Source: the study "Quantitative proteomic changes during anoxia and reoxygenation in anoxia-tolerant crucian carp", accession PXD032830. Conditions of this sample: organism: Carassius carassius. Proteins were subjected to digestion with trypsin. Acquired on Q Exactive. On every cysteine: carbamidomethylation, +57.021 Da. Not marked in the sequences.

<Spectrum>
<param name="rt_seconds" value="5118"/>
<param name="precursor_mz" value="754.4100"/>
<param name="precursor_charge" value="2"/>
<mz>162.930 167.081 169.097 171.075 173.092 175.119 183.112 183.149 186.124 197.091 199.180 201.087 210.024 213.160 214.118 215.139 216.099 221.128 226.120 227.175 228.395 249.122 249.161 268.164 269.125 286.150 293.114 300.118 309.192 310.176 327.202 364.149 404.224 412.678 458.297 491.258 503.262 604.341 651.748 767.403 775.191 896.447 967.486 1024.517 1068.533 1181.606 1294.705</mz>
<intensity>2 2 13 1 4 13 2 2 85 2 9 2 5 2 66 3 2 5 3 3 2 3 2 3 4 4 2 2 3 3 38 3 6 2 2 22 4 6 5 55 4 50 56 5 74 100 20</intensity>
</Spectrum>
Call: NVILTAEYLSTQR [0.99]
Modified residues: none | Formula: C66H110N18O22 | Calculated monoisotopic mass: 1506.8042 Da | Precursor mass error: +0.8 ppm | Cleavages seen: 10 of 12 | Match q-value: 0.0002 | Observed mass: 1506.805 Da | Order taken from the database: N1-V2, T11-Q12
Marked peaks: int(TA) at 173.092; y1 at 175.119; a2 at 186.124; b2-17 at 197.091; int(IL-28) at 199.180; int(AE) at 201.087; int(VI) at 213.160; b2 at 214.118; int(LT) at 215.139; int(IL) at 227.175; y2-17 at 286.150; int(EY) at 293.114; b3-18 at 309.192; b3-17 at 310.176; b3 at 327.202; int(AEY) at 364.149; y3 at 404.224; y4 at 491.258; y5 at 604.341; y6 at 767.403; y7 at 896.447; y8 at 967.486; y9 at 1068.533; y10 at 1181.606; y11 at 1294.705